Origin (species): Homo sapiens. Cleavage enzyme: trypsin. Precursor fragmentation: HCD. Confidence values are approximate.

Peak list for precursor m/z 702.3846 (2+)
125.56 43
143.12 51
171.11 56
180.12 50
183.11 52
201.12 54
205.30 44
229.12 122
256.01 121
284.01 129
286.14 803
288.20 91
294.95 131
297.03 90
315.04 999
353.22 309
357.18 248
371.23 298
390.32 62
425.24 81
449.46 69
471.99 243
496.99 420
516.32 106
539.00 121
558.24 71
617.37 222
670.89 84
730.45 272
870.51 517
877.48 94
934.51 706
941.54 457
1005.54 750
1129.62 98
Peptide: LDGLAGM(ox)LTEVLR, probability 99%
Mods: oxidation on M7 | Calculated mass: 1402.7490 Da | Mass error: +4.0 ppm | Cleavages seen: 9 of 12 | Neutral mass: 1402.755 Da | Residues the ladder does not order: L1-D2, E10-V11, L12-R13
Annotation:
125.56 43 ?
143.12 51 ?
171.11 56 ?
180.12 50 ?
183.11 52 ?
201.12 54 a2
205.30 44 ?
229.12 122 b2
256.01 121 ?
284.01 129 ?
286.14 803 b3
288.20 91 y2
294.95 131 ?
297.03 90 ?
315.04 999 ?
353.22 309 ?
357.18 248 internal-DGLA
371.23 298 ?
390.32 62 ?
425.24 81 ?
449.46 69 ?
471.99 243 ?
496.99 420 ?
516.32 106 y4
539.00 121 ?
558.24 71 ?
617.37 222 y5
670.89 84 ?
730.45 272 y6
870.51 517 y8-CH4SO
877.48 94 y7
934.51 706 y8
941.54 457 y9-CH4SO
1005.54 750 y9
1129.62 98 ?